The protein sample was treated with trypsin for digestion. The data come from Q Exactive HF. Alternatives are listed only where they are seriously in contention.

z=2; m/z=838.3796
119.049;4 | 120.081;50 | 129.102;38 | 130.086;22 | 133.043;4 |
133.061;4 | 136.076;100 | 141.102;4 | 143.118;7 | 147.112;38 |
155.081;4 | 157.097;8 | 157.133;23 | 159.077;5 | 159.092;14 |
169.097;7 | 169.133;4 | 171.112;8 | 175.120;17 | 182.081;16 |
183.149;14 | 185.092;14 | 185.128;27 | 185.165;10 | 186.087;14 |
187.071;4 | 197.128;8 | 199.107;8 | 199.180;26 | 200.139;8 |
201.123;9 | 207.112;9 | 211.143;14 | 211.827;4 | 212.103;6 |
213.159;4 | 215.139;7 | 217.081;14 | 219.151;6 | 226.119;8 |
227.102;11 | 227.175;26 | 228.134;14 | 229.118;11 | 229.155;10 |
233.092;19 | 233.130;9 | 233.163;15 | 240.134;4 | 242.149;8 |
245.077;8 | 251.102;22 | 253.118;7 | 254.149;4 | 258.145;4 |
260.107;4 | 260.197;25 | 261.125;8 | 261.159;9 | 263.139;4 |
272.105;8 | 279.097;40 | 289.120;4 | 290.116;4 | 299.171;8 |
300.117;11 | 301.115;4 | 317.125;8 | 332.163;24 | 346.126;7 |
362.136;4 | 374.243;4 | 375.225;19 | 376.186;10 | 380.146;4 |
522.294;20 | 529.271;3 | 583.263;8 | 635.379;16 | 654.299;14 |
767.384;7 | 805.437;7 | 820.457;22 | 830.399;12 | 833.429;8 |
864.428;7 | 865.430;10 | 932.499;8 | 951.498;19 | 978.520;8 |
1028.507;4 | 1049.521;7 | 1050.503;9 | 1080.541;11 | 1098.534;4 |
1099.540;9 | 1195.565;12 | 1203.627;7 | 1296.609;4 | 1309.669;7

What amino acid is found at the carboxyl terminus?
Lysine [K].

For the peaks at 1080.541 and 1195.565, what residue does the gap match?
The peaks are 115.024 apart, matching aspartate (D) with residue mass 115.027.

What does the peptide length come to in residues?
The peptide has 14 residues.

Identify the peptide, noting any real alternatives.
YDTTDEMGQLFDLK (secure, 99%)

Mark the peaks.
120.081: F immonium; 129.102: y1-H2O; 130.086: y1-NH3; 136.076: Y immonium; 147.112: y1; 251.102: a2; 260.197: y2; 279.097: b2; 299.171: int GQL; 346.126: int TDE; 362.136: b3-H2O; 375.225: y3; 376.186: int LFD; 380.146: b3; 522.294: y4; 635.379: y5; 820.457: y7; 951.498: y8; 1080.541: y9; 1195.565: y10; 1296.609: y11

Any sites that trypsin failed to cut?
No.

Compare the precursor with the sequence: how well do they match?
Calc. m/z 838.3796, error 0.0 ppm.

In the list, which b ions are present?
b2 and b3.